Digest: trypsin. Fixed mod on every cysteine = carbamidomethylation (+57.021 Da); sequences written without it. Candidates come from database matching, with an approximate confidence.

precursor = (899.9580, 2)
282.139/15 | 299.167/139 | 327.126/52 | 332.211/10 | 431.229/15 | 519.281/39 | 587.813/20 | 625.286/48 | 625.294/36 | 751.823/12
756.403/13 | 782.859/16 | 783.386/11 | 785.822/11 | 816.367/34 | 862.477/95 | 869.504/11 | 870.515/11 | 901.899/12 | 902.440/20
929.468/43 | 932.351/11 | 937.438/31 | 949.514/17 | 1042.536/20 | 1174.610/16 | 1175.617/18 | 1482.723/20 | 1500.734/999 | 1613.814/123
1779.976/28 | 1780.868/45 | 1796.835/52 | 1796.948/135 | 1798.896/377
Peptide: NAIPNDPQSPFVTSGVR
P(correct): 90%
Modified residues: none
Chemical formula: C78H123N23O26
Calculated monoisotopic mass: 1797.9010 Da
Explained intensity: 78%
Stretches of unproven order: N1-A2, P4-D6, P7-Q8, P10-V12, T13-R17
Explained peaks:
1500.734 y14
1798.896 p
299.167 b3
1613.814 y15
862.477 y8
327.126 int PND
519.281 y5
625.294 b6
937.438 b9
587.813 y11++
1482.723 y14-H2O
1175.617 y11 isotope
949.514 y9
1174.610 y11
431.229 int SPFV